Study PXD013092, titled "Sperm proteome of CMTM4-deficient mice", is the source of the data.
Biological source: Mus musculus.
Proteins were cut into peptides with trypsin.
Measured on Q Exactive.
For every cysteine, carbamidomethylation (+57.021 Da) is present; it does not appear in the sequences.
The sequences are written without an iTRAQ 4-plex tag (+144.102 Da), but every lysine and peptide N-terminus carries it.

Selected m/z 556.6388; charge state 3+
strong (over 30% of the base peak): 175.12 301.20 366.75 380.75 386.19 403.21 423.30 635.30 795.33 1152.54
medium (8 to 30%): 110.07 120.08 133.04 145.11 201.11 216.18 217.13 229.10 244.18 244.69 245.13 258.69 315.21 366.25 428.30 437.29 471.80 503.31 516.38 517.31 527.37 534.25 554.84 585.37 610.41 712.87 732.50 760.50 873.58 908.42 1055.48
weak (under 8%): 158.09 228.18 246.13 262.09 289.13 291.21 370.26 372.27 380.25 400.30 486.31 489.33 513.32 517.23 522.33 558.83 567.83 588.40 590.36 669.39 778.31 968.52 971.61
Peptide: VKPFICTMPMR
Conf.: 0.99
PTMs: only the fixed ones | Calculated mass: 1666.8965 Da | Precursor error: -1.1 ppm | Species: Mus musculus | Neutral mass: 1666.895 Da | Order not fixed by the main ion series: P9-M10
Marked peaks: 120.08 (Imm-F) | 133.04 (Imm-C(cam)) | 145.11 (whole tag) | 158.09 (y(1)-NH3) | 175.12 (y(1)) | 201.11 (internal-MP-CO) | 216.18 (a(1)) | 217.13 (internal-PF-CO) | 229.10 (internal-MP) | 244.18 (b(1)) | 245.13 (internal-PF) | 258.69 (b(2)++) | 262.09 (internal-CT) | 289.13 (y(2)-NH3) | 370.26 (internal-KP) | 380.75 (b(4)++) | 386.19 (y(3)-NH3) | 403.21 (y(3)) | 437.29 (b(5)++) | 516.38 (b(2)) | 517.23 (y(4)-NH3) | 517.31 (b(6)++) | 534.25 (y(4)) | 558.83 (b(7)-H2O++) | 567.83 (b(7)++) | 635.30 (y(5)) | 712.87 (y(10)++) | 732.50 (a(4)) | 760.50 (b(4)) | 778.31 (y(6)-NH3) | 795.33 (y(6)) | 873.58 (b(5)) | 908.42 (y(7)) | 1055.48 (y(8)) | 1152.54 (y(9))